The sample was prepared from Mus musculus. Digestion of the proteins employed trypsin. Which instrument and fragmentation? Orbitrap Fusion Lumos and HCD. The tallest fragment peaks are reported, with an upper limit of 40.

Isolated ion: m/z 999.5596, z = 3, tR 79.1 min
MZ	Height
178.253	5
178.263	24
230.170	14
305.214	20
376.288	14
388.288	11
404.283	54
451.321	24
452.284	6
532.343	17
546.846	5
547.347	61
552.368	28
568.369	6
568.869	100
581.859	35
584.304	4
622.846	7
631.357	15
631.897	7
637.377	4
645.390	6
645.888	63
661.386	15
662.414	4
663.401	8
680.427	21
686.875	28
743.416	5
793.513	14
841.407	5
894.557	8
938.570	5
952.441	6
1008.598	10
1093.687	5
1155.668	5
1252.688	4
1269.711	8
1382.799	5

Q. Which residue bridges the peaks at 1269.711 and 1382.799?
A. Gap of 113.088 observed, consistent with residue mass 113.084 for leucine or isoleucine (L/I).

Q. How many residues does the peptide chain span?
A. Number of residues: 17.

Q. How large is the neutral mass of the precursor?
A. From (m/z − 1.00728) × 3 we get 2995.657 Da.

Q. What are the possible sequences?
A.
#1 (+304.21)-VQEK(+304.21)C(+47.98)QLEINFNTLQTK(+304.21) [very likely]

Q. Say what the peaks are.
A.
* 547.347 = b(4)++
* 404.283 = b(1)
* 552.368 = y(2)
* 686.875 = b(6)++
* 451.321 = y(1)
* 680.427 = y(3)
* 305.214 = cleaved tag
* 532.343 = b(2)
* 661.386 = b(3)
* 376.288 = a(1)
* 793.513 = y(4)
* 1008.598 = y(6)
* 663.401 = y(3)-NH3
* 894.557 = y(5)
* 1269.711 = y(8)
* 622.846 = b(5)++
* 1382.799 = y(9)
* 1093.687 = b(4)
* 1155.668 = y(7)
* 743.416 = b(7)++
* 841.407 = int QEK(+304.21)C(+47.98)
* 584.304 = int K(+304.21)C(+47.98)
* 662.414 = y(3)-H2O
* 1252.688 = y(8)-NH3

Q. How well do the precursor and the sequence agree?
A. Theoretical m/z 999.5563; mass error +3.3 ppm.

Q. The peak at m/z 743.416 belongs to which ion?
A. At m/z 743.416 the ion is b(7)++, which denotes the first 7 residues (VQEKCQL), charge 2+.

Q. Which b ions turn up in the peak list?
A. b1, b2, b3, b4, b5, b6 and b7.

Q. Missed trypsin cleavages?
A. Cleavage was missed after K4, for a total of 1.